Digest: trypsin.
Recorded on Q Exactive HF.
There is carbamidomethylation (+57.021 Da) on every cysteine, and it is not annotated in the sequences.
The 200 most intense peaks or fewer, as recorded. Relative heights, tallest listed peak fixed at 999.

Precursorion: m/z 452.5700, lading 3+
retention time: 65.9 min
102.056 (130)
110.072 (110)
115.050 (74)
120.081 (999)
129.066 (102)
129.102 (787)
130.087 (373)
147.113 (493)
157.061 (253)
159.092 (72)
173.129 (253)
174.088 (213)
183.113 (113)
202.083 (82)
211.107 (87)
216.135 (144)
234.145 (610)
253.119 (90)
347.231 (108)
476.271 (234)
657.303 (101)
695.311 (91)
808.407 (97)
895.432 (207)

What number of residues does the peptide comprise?
Number of residues: 11.

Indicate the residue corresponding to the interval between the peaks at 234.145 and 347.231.
The gap equals 113.086 and corresponds to leucine or isoleucine (L/I), which has a residue mass of 113.084.

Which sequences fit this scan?
NSLDRFFEISK - near certain, 99%

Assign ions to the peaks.
- immonium E, 102.06
- immonium F, 120.08
- y1-H2O, 129.10
- y1-NH3, 130.09
- y1, 147.11
- a2, 174.09
- b2, 202.08
- y2-H2O, 216.14
- y2, 234.15
- y3, 347.23
- y4, 476.27

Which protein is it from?
NCS2 family permease (NMQ05_05490, A0ACD4B9J7, Microbacterium maritypicum), residues 15 to 25; number of other genes with the same peptide: 1.

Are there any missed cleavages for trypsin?
1; cleavage was missed after R5.

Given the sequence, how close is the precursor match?
We calculate m/z 452.5700, so the error is 0.0 ppm.

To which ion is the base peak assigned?
Ion: immonium F. m/z: 120.081. Corresponds to the immonium ion of phenylalanine.